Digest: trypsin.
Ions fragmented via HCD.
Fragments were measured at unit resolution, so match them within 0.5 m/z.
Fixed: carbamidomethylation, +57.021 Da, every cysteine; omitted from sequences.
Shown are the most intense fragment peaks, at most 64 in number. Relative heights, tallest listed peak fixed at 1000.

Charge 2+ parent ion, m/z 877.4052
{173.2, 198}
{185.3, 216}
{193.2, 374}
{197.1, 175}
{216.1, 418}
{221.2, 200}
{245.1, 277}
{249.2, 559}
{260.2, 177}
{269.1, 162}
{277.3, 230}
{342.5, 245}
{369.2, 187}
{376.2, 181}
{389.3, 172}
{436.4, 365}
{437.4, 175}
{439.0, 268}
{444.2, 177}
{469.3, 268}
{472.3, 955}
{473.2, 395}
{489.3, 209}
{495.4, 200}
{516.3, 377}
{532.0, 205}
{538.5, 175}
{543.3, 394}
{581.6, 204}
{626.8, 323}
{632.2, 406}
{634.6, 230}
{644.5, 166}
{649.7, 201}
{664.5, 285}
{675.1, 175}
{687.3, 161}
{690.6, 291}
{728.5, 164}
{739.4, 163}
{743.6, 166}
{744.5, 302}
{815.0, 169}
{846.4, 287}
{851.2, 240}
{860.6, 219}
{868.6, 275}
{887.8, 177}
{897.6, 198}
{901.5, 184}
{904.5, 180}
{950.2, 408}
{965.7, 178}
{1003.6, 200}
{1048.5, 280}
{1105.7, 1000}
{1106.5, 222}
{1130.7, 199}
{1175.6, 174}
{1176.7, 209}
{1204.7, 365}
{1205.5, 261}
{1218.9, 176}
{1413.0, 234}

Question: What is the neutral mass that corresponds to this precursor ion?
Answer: 1752.796 Da, obtained as 2 × (m/z − 1.00728).

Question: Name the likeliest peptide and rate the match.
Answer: GYNTNVGDEGGFAPDLK
How sure: confident
Other contenders: none found

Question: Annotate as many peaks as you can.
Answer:
1105.7	y11
472.3	y4
950.2	b9
632.2	b6-NH3
473.2	y4+i
543.3	y5
193.2	a2
436.4	b4
1204.7	y12
690.6	y6
1048.5	y10
868.6	parent-H2O²⁺
1205.5	y12+i
1106.5	y11+i
221.2	b2
260.2	y2

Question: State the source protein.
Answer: Enolase (eno, Q9RR60), residues 195 to 211.

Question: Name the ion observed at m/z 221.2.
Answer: m/z 221.2 corresponds to b2, i.e. the first 2 residues (GY), charge 1+.